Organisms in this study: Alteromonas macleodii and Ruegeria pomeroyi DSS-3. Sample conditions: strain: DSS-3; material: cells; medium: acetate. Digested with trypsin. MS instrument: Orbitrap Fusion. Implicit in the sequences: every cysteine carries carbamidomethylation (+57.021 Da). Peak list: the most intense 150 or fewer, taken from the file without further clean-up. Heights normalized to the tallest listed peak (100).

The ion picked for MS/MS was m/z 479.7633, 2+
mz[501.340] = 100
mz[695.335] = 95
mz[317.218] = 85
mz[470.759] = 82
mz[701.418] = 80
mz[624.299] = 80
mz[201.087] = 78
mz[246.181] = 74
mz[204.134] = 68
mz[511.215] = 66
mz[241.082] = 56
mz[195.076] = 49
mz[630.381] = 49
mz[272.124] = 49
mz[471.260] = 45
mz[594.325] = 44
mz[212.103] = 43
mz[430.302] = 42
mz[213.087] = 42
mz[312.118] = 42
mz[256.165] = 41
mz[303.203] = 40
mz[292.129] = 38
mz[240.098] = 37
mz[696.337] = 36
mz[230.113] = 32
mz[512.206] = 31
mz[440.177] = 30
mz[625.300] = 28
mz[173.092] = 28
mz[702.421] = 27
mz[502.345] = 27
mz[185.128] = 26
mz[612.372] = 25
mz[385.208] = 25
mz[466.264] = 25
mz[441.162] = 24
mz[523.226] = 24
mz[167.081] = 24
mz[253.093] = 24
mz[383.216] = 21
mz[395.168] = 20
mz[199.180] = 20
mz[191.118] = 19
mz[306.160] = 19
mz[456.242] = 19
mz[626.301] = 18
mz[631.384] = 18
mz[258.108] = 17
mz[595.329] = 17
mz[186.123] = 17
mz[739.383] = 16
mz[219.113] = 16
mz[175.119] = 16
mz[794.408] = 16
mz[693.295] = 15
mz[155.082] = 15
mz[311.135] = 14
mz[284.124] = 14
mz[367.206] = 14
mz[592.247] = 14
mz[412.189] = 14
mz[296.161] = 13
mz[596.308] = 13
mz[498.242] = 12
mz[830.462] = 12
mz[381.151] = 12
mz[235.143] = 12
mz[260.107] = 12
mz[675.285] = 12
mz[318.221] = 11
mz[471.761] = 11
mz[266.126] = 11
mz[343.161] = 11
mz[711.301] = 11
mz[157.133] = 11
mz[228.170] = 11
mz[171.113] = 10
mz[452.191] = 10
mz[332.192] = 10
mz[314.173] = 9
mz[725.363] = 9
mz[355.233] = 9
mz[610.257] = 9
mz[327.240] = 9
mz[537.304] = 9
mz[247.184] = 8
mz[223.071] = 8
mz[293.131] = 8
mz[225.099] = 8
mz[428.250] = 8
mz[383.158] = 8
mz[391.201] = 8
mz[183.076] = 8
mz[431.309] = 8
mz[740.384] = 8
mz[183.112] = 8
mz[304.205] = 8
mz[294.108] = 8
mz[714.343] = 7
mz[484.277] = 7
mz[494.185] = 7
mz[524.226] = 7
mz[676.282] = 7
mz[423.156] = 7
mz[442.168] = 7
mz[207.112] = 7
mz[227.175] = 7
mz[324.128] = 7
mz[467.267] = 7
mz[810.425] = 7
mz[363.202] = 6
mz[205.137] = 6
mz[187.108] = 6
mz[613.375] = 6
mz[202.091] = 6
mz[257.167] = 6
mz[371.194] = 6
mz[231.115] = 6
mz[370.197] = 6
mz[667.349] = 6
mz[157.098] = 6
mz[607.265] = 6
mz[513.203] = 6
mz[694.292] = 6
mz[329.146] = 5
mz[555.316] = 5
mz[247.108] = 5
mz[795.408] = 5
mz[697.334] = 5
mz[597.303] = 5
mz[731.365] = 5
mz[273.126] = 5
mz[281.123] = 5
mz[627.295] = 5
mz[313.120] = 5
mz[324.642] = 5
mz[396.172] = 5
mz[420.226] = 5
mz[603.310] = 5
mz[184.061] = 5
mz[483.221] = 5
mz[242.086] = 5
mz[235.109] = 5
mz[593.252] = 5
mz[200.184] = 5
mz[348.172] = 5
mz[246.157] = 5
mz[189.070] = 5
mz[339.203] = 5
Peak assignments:
157.133	internal-AL-CO
171.113	internal-AV
173.092	internal-EA-CO
183.076	internal-EA-H2O
185.128	internal-AL
201.087	internal-EA
202.091	internal-EA isotope
228.170	y2-H2O
230.113	a2
231.115	a2 isotope
240.098	b2-H2O
241.082	b2-NH3
242.086	b2-NH3 isotope
246.181	y2
247.184	y2 isotope
256.165	internal-ALA
257.167	internal-ALA isotope
258.108	b2
272.124	internal-AEA
273.126	internal-AEA isotope
296.161	internal-EAL-H2O
311.135	b3-H2O
312.118	b3-NH3
313.120	b3-NH3 isotope
314.173	internal-EAL
317.218	y3
318.221	y3 isotope
329.146	b3
355.233	internal-ALAV
385.208	internal-AEAL
430.302	y4
431.309	y4 isotope
440.177	b4-H2O
441.162	b4-NH3
442.168	b4-NH3 isotope
470.759	parent-H2O²⁺
471.260	parent-H2O²⁺ isotope
471.761	parent-H2O²⁺ 2nd isotope
501.340	y5
502.345	y5 isotope
511.215	b5-H2O
612.372	y6-H2O
613.375	y6-H2O isotope
624.299	b6-H2O
625.300	b6-H2O isotope
626.301	b6-H2O 2nd isotope
630.381	y6
631.384	y6 isotope
695.335	b7-H2O
696.337	b7-H2O isotope
697.334	b7-H2O 2nd isotope
701.418	y7
702.421	y7 isotope
794.408	b8-H2O
795.408	b8-H2O isotope
830.462	y8
Match: QEAEALAVK
Certainty: 99%
Modified residues: none
Elemental formula: C41H71N11O15
Monoisotopic mass: 957.5131 Da
Intensity explained: 58%
Backbone bonds with an ion: 7 of 8
Organism: Ruegeria pomeroyi
Precursor neutral mass: 957.512 Da
Likely also present: AADHQSTMGAYVGK, charge 3, m/z 479.22; its peaks: y2 204.134, y3 303.203, b4 395.168, y4 466.264, b5 523.226, y5 537.304, y6 594.325, b6 610.257, b7 711.301, y7 725.363